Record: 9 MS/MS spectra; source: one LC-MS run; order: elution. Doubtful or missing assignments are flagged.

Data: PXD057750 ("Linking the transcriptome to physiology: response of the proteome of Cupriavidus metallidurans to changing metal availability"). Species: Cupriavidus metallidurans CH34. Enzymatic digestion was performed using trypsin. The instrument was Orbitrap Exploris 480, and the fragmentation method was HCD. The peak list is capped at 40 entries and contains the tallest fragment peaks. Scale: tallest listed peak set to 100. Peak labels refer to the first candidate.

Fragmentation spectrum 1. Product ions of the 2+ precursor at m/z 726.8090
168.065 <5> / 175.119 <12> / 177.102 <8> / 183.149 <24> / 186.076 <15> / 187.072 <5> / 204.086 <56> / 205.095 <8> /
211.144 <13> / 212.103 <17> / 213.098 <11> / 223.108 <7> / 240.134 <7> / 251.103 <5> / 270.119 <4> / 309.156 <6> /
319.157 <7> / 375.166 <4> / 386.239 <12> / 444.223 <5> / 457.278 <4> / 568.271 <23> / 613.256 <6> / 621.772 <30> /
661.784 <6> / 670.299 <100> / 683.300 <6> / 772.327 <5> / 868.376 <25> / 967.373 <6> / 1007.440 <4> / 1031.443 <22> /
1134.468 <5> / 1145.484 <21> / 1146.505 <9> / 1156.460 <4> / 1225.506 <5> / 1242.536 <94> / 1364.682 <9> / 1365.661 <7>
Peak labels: no assignments
Candidates: unassigned

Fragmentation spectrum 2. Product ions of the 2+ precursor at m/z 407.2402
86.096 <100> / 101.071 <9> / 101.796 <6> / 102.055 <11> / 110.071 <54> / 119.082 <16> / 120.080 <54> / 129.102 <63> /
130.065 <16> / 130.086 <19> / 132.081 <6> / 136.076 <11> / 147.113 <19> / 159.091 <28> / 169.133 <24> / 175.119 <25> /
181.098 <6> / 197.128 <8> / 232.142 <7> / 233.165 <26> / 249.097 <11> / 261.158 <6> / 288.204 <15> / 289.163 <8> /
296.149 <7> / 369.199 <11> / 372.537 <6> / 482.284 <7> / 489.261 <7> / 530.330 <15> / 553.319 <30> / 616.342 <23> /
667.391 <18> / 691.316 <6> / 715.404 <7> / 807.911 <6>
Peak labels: imm. L/I (86.096), imm. H (110.071), imm. F (120.080), y5 (553.319), a2 (233.165), y1 (175.119), y3 (369.199), y2 (232.142), y4 (482.284), b2 (261.158)
Candidates: {"FIALHGR": "98%"}
Modified residues: none
Monoisotopic mass: 812.4657 Da

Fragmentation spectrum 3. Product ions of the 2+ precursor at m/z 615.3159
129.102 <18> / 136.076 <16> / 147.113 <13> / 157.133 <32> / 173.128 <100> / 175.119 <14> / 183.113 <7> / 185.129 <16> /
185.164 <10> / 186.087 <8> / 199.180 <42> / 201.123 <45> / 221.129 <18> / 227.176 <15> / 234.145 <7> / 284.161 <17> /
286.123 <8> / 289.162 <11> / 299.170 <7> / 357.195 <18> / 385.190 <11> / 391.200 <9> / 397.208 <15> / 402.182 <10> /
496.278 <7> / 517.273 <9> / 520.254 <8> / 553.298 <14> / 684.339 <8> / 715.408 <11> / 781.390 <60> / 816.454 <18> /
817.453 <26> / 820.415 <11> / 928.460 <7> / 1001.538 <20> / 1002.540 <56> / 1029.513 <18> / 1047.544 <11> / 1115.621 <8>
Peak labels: a2 (173.128), y7 (781.390), b2 (201.123), y9 (1029.513), y1-H2O (129.102), b3-H2O (284.161), imm. Y (136.076), y3 (397.208), y5 (553.298), y1 (147.113), int PMGV (385.190), y7²⁺ (391.200), int PMG (286.123), y6 (684.339), y2 (234.145), b2-H2O (183.113), y8 (928.460), y4 (496.278)
Candidates: {"TVTFPMGVYSK": "99%"}
Modified residues: none
Monoisotopic mass: 1228.6162 Da

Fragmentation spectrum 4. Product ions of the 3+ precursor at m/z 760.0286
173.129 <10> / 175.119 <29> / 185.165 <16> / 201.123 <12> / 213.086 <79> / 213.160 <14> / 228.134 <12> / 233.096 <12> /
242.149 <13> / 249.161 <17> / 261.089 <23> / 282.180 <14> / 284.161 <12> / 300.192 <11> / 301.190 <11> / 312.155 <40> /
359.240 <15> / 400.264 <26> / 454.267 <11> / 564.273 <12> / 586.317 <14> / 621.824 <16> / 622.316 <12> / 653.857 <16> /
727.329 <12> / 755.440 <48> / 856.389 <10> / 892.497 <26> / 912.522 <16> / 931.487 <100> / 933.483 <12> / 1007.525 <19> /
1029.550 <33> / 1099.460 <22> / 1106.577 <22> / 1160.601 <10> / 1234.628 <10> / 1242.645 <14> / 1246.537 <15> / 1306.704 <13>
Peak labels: y1 (175.119), y11 (1099.460), a2 (249.161), y12 (1246.537), y6 (564.273), y7 (727.329), y8 (856.389), b11-H2O (1160.601)
Candidates: {"YIAEGTPTVVFGGEEYGTGSSR via the M+1 peak": "90%"}
Modified residues: none
Monoisotopic mass: 2276.0597 Da

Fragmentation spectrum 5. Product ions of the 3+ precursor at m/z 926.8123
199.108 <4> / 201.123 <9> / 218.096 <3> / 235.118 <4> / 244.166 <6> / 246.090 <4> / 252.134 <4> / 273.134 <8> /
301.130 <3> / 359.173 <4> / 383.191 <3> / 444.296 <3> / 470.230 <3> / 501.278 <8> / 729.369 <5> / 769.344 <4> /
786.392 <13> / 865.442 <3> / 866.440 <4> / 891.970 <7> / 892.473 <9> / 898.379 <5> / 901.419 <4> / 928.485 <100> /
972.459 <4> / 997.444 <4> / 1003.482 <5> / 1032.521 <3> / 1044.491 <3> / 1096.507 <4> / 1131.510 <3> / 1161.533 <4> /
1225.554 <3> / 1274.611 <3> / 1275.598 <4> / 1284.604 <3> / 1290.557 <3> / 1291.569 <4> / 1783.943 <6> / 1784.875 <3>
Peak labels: y15²⁺ 13C (892.473), a2 (201.123), y15²⁺ (891.970), y2 (244.166), y8 (1003.482), y18-NH3²⁺ (1032.521)
Candidates: {"DIPTAAEQGLPGVEVK(+57.02)IWHAMYAPK": "35%"}

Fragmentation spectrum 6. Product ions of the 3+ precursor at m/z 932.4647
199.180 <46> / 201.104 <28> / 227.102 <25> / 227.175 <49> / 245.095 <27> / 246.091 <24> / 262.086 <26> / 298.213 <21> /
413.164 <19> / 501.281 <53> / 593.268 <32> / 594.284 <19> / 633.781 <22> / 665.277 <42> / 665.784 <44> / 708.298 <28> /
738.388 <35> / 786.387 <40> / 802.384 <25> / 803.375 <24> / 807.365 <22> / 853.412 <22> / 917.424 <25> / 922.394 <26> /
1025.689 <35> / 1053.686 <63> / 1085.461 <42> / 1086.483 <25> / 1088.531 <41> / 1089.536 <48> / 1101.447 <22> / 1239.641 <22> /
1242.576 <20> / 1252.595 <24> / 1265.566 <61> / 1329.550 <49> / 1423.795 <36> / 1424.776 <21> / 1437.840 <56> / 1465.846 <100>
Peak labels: b13 (1465.846), b9 (1053.686), a13 (1437.840), b2 (227.175), y11 (1329.550), a2 (199.180), y11²⁺ 13C (665.784), y9 (1085.461), y11²⁺ (665.277), a9 (1025.689), y5 (593.268), y6 (708.298), y8 (922.394), y7 (807.365), b3 (298.213)
Candidates: {"LLAIIRPYLPEGEPM(+15.99)YDVDAMTDR via the M+1 peak": "85%"}
Modified residues: oxidation on M15
Monoisotopic mass: 2793.3717 Da

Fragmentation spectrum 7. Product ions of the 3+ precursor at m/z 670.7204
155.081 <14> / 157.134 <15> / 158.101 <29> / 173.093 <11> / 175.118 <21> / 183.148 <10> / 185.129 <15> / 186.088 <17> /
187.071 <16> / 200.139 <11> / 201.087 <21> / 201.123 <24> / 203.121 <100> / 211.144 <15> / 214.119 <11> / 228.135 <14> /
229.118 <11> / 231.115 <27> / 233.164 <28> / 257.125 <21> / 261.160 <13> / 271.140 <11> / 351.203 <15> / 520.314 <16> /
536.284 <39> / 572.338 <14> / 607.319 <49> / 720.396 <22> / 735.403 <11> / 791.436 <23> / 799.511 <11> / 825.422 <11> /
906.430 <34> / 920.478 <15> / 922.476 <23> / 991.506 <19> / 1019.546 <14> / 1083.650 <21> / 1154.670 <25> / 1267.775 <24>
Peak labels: a2 (203.121), b2 (231.115), y11 (1154.670), y12 (1267.775), int ANA (257.125), y10 (1083.650), y5 (572.338), int GVN (271.140), y7 (799.511)
Candidates: {"MVEGVNILANAVKVTLGPK(+57.02)": "20%", "MVEGVNILANAVK(+57.02)VTLGPK": "5%"}

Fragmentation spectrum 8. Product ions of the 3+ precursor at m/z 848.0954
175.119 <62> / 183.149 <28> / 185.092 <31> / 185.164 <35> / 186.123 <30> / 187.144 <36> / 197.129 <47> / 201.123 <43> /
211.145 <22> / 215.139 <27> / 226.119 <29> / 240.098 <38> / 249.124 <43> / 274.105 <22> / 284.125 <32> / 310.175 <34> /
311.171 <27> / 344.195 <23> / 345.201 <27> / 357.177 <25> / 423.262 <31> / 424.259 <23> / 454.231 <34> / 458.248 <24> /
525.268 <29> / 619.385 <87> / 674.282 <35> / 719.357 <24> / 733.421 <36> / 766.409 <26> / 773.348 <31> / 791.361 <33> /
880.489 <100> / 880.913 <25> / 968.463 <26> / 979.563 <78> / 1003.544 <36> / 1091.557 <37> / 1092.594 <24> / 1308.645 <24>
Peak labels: y7 (880.489), y5 (619.385), y8 (979.563), y6 (733.421), b7-H2O (674.282), y2 (310.175), b8 (791.361), int PAD (284.125), b2 (185.092), y3 (423.262), b8-H2O (773.348), int NPV (311.171), int NPVL (424.259), int SAD (274.105)
Candidates: {"SPADGYTVLSADN(+0.98)GTLVFNPVLYK": "90%"}
Modified residues: deamidation on N13
Monoisotopic mass: 2541.2639 Da

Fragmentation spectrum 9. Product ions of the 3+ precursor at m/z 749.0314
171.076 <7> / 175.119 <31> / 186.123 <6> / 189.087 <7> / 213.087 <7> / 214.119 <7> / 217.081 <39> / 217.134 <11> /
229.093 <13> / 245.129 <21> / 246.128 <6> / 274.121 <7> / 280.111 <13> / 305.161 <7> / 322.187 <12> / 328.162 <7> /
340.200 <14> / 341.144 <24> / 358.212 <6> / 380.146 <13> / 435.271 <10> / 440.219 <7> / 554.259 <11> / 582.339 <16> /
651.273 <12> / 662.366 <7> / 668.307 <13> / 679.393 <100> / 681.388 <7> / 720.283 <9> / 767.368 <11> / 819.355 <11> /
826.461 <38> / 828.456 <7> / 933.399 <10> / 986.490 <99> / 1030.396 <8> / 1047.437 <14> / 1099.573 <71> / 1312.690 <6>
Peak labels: y5 (679.393), y7 (986.490), y8 (1099.573), b2 (217.081), y6 (826.461), y1 (175.119), int PN(+0.98)Q (341.144), int FP (245.129), y4 (582.339), b9 (1047.437), y5²⁺ (340.200), b3 (380.146), int NN (229.093), y2 (322.187), int PN(+0.98)QVN (554.259), int FP-CO (217.134), b7 (819.355), y3 (435.271), b8 (933.399), b6 (720.283), int VNN (328.162), int VN (214.119), y5-NH3 (662.366), int LC(+57.02) (274.121), int PN(+0.98) (213.087), a2 (189.087), y2-NH3 (305.161), int VN-CO (186.123), y10 (1312.690), int LC(+57.02)-CO (246.128), int PFI (358.212)
Candidates: {"TDYPN(+0.98)QVNNVLC(+57.02)FPFIFR": "80%", "TDYPNQ(+0.98)VNNVLC(+57.02)FPFIFR": "15%"}